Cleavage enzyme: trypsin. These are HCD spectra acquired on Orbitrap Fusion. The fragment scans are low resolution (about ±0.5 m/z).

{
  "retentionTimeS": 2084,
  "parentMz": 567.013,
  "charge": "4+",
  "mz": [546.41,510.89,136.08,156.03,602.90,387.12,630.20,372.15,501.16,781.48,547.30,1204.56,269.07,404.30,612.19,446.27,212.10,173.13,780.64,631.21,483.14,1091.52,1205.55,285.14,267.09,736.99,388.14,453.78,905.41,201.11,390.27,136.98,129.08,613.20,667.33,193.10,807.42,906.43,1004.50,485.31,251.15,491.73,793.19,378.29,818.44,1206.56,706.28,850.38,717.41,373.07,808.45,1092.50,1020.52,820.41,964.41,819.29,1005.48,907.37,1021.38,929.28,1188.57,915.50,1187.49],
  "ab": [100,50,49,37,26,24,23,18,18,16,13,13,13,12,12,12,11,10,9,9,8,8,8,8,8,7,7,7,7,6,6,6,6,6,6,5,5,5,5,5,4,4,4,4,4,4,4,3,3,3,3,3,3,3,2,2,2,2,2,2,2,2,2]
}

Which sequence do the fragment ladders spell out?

The neutral mass of the precursor (m/z 567.013, 4+) is 2264.023 Da.

y ions: C-terminus first, starting mass water plus a proton (19.018):
y1 156.03: +137.01 = H
y2 285.14: +129.11 = E
y3 372.15: +87.01 = S
y4 501.16: +129.01 = E
y5 630.20: +129.04 = E
y6 793.19: +162.99 = Y
y7 850.38: +57.19 = G
y8 964.41: +114.03 = N
From the last y ion up to MH+: 1300.62 = an unassigned stretch

Series: b; read from: N-terminus; start: a proton (1.007):
b2 201.11: +200.10 = perhaps A + E, or C + P, or L/I + S, or T + V (order unknown)
b4 485.31: +284.20 = perhaps F + H, or H + M(+15.99), or K/Q + R (order unknown)
b ion 807.42: +322.11 = an unassigned stretch
b ion 906.43: +99.01 = V
b ion 1020.52: +114.09 = N
b ion 1091.52: +71.00 = A
b ion 1204.56: +113.04 = L/I

Across the two ladders, b 1204.56 to the complement of y 964.41: 97.07 = P

From these steps alone: {200.10}{284.20}{322.11}VNALPNGYEESEH. L stands for leucine or isoleucine, which have the same mass.

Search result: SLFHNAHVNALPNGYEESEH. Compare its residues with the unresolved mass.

SL accounts for the 200.10 gap (calc. 200.116).
FH accounts for the 284.20 gap (calc. 284.127).
NAH accounts for the 322.11 gap (calc. 322.139).
Total: 2264.025 Da calculated, 2264.023 Da from the precursor.

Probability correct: 0.99
Fragment annotation: 136.08 imm. Y, 156.03 y1, 173.13 a2, 201.11 b2, 251.15 y4++, 267.09 y2-H2O, 285.14 y2, 372.15 y3, 373.07 y3 13C, 404.30 b7++, 453.78 b8++, 483.14 y4-H2O or y8++, 485.31 b4, 501.16 y4, 510.89 b9++, 546.41 b10++, 602.90 b11++, 612.19 y5-H2O, 613.20 y5-H2O 13C, 630.20 y5, 631.21 y5 13C, 736.99 b14++, 793.19 y6, 807.42 b7, 808.45 b7 13C, 818.44 b15++, 850.38 y7, 906.43 b8, 907.37 b8 13C, 964.41 y8, 1020.52 b9, 1021.38 b9 13C, 1091.52 b10, 1092.50 b10 13C, 1204.56 b11, 1205.55 b11 13C